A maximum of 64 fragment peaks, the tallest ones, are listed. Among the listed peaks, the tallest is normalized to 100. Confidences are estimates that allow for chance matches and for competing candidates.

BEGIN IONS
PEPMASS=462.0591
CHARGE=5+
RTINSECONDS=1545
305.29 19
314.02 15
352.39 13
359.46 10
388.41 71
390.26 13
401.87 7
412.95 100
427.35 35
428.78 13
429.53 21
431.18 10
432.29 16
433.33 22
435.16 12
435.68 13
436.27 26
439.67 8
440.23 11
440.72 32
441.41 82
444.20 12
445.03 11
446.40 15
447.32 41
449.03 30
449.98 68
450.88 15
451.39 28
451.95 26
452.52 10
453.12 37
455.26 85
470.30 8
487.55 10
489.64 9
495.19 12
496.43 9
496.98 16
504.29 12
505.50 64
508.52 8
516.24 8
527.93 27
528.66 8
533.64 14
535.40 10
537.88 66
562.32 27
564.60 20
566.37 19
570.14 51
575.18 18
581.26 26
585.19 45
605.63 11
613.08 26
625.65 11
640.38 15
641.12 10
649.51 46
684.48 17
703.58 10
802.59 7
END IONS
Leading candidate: [TMTpro]-SK[TMTpro]GQENDHVHDK[TMTpro]
Match confidence: 99%
PTMs: a TMTpro tag on the N-terminus, a TMTpro tag on K2 and a TMTpro tag on K12
Molecular formula: C80[13C]21H163N23[15N]6O31
Calculated mass: 2305.2596 Da
Share of listed intensity explained: 34%
Backbone bonds with an ion: 10 of 11
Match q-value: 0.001
Protein: Peptidyl-prolyl cis-trans isomerase G (Ppig, A2AR02)
Location: 723-734
Order not fixed by the main ion series: S1-K2
Identified fragments: {"352.39": "y3++ or y6+++", "401.87": "y4++", "412.95": "b2++", "433.33": "y1-H2O or y8+++", "441.41": "b3++", "451.39": "y1", "505.50": "b4++", "527.93": "y6++", "566.37": "y2", "570.14": "b5++", "585.19": "y7++", "649.51": "y8++", "684.48": "b7++", "703.58": "y3"}

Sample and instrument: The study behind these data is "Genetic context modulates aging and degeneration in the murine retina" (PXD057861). Origin (species): Mus musculus. The sample: material: retina; mixed conditions: nine mouse strains at 4, 12 and 18 months, both sexes, plus pooled carrier channel. Protease used: trypsin. Data were collected with CID fragmentation on Orbitrap Eclipse. Fragment masses are of low resolution, good to about 0.5 m/z.